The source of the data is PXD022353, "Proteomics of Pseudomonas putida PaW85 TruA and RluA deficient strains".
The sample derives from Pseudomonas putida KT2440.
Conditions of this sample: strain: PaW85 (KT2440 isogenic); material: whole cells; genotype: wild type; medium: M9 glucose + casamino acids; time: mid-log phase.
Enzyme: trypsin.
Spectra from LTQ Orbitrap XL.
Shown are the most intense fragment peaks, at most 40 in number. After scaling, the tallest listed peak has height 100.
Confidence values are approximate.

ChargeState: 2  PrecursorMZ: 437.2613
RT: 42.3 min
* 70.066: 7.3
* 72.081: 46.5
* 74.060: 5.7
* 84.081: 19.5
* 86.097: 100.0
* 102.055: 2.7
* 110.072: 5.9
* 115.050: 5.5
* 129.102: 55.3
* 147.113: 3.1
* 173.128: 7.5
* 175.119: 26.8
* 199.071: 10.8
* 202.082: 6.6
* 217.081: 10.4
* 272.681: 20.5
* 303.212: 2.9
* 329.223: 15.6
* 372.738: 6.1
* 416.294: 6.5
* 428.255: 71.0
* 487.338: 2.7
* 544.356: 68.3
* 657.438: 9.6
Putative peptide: ESIGAIKR [about even] / ESLGAIKR [about even]
Mass alone cannot separate the I and L versions.
Matched peaks (best match): 175.119 (y1) | 303.212 (y2) | 416.294 (y3) | 487.338 (y4) | 544.356 (y5) | 272.681 (y5²⁺) | 657.438 (y6) | 329.223 (y6²⁺) | 372.738 (y7²⁺) | 217.081 (b2) | 199.071 (b2-H2O) | 102.055 (a1) | 428.255 (p-H2O²⁺) | 84.081 (K-NH3 immonium) | 86.097 (L/I immonium)